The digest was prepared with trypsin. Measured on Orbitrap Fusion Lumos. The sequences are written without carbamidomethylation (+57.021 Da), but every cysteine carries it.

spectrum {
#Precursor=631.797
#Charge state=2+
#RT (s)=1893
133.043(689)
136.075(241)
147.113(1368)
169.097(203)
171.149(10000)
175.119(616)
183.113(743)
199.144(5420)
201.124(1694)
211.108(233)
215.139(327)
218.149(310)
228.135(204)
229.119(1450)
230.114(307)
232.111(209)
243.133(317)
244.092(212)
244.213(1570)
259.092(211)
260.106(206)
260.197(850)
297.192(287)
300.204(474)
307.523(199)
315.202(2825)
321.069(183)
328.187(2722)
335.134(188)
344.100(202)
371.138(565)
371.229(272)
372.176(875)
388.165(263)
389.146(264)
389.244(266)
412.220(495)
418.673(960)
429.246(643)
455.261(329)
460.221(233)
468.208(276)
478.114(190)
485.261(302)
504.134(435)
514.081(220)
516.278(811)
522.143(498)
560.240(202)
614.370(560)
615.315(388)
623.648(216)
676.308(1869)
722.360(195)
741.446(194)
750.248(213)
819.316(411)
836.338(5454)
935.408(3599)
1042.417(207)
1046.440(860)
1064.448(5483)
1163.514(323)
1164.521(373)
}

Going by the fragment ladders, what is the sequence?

The neutral mass is 1261.579 Da for the 2+ precursor at m/z 631.797.

Reading from the C-terminal end, the y series starts at water plus a proton (19.018):
y1 147.113: +128.095 = K
y2 218.149: +71.036 = A
y3 315.202: +97.053 = P
y4 429.246: +114.044 = N
y5 516.278: +87.032 = S
y6 676.308: +160.030 = C(+57.02)
y7 836.338: +160.030 = C(+57.02)
y8 935.408: +99.070 = V
y9 1064.448: +129.040 = E
y10 1163.514: +99.066 = V
From the final y ion to the full peptide (MH+): 99.07 = V

The b series is read from the N-terminus and starts from a proton (1.007):
b2 199.144: +198.137 = possibly V + V
b3 328.187: +129.043 = E

The peptide in the match is VVEVCCSNPAK, at 1261.579 Da by calculation.

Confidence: confident
Explained peaks:
- y1, 147.11
- y2, 218.15
- y3, 315.20
- y4, 429.25
- y5, 516.28
- y6, 676.31
- y7, 836.34
- y7++, 418.67
- y8, 935.41
- y8++, 468.21
- y9, 1064.45
- y10, 1163.51
- b2, 199.14
- b3, 328.19
- y2-NH3, 201.12
- y3-H2O, 297.19
- y4-NH3, 412.22
- y7-NH3, 819.32
- y9-H2O, 1046.44
- a2, 171.15
- internal-PA, 169.10
- internal-VE-H2O, 211.11
- internal-VE, 229.12
- internal-VC-CO, 232.11
- internal-VC, 260.11
- internal-CC, 321.07
- internal-EVC-H2O, 371.14
- internal-EVC, 389.15
- internal-CCSN, 522.14
- immonium C(cam), 133.04
- y10 iso1, 1164.52